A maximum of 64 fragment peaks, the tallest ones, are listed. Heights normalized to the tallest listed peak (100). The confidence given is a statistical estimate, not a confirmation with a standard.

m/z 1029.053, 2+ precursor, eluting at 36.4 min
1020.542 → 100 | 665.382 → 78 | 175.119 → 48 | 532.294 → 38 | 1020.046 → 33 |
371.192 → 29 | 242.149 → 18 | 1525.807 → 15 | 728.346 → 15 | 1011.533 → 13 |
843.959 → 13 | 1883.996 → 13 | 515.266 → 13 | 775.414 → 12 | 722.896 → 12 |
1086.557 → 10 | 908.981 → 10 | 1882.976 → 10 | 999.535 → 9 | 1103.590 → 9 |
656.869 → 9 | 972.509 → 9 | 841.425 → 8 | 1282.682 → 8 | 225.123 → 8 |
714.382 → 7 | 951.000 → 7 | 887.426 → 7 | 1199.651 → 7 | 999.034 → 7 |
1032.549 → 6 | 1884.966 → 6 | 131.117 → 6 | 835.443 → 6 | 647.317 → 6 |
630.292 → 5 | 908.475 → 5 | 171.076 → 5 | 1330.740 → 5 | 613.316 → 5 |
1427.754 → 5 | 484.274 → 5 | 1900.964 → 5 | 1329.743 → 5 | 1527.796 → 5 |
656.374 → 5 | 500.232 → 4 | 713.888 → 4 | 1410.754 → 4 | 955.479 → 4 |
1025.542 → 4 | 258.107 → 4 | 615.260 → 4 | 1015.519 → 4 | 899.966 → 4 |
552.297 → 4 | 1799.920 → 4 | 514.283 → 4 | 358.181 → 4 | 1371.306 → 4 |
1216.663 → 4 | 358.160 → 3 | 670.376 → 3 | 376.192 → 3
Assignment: IQELEDLLAKEKDNSRR
Estimated confidence: near certain, 99%
Species: Homo sapiens
Observed mass: 2056.091 Da
Stretches of unproven order: K10-E11, N14-R16
Ions assigned:
y1: 175.119
y4: 532.294
y5: 647.317
y6: 775.414
y8: 1032.549
y9: 1103.590
y9++: 552.297
y10: 1216.663
y11: 1329.743
y11++: 665.382
y12++: 722.896
y14++: 843.959
y15++: 908.475
y16++: 972.509
b2: 242.149
b3: 371.192
b4: 484.274
b5: 613.316
b6: 728.346
b7: 841.425
b9: 1025.542
b11: 1282.682
b13: 1525.807
b16: 1882.976
y4-H2O: 514.283
y4-NH3: 515.266
y5-NH3: 630.292
y7-NH3: 887.426
y8-NH3: 1015.519
y9-NH3: 1086.557
y10-NH3: 1199.651
y11-H2O++: 656.374
y11-NH3++: 656.869
y12-NH3: 1427.754
y12-H2O++: 713.888
y12-NH3++: 714.382
y14-NH3++: 835.443
y15-NH3++: 899.966
b2-NH3: 225.123
prec-H2O++: 1020.046
prec-NH3++: 1020.542
int QE: 258.107
int LED: 358.160
int NSR: 358.181
int QELE: 500.232
y15++ isotope: 908.981
y11 isotope: 1330.740

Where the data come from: Sample organism: Homo sapiens. Conditions of this sample: clinical group: histologically normal; time: fetal; material: testis; extract: basic reversed-phase peptide fractionation; method: basic reversed-phase fractionation, LTQ Orbitrap Elite; fraction: 06. Digestion enzyme: trypsin. Precursor fragmentation: HCD.